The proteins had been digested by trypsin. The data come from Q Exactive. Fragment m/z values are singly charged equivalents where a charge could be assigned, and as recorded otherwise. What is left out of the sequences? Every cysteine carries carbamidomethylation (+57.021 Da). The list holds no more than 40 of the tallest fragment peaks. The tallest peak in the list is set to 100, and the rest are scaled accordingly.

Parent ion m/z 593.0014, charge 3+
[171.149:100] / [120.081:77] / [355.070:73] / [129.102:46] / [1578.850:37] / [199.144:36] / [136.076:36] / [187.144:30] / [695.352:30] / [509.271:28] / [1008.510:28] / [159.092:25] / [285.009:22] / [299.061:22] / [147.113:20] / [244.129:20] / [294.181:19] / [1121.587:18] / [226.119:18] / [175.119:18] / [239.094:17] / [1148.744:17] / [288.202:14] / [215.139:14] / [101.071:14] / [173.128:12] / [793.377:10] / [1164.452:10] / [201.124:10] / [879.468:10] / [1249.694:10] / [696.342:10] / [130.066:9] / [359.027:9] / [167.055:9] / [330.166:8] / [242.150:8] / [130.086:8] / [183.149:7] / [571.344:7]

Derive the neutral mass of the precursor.
By the relation M = (m/z − 1.00728) × 3, M is 1775.982 Da.

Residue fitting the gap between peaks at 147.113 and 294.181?
The residue mass of phenylalanine (F) is 147.068, which matches the gap of 147.068.

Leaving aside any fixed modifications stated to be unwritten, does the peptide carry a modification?
No.

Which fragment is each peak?
147.113,y1
294.181,y2
509.271,y4
695.352,y5
879.468,y7
1008.510,y8
1121.587,y9
1249.694,y10
1578.850,y13
199.144,b2
129.102,y1-H2O
130.086,y1-NH3
171.149,a2
173.128,internal VT-CO
187.144,internal TL-CO
201.124,internal VT
215.139,internal TL
244.129,internal DK
330.166,internal TLD
101.071,Imm-Q
120.081,Imm-F
159.092,Imm-W

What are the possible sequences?
VVTLDKIEAIWSQFK
Chance of being right: 99%

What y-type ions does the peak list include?
y1, y2, y4, y5, y7, y8, y9, y10 and y13.

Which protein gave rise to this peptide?
Vitellogenin 6 precursor (vtg6, A0A8M1NG90), residues 353 to 367.

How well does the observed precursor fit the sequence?
The calculated m/z comes out at 593.0013, for an error of +0.1 ppm.

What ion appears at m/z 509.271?
Assignment for m/z 509.271: y4, i.e. the last 4 residues (SQFK), charge 1+.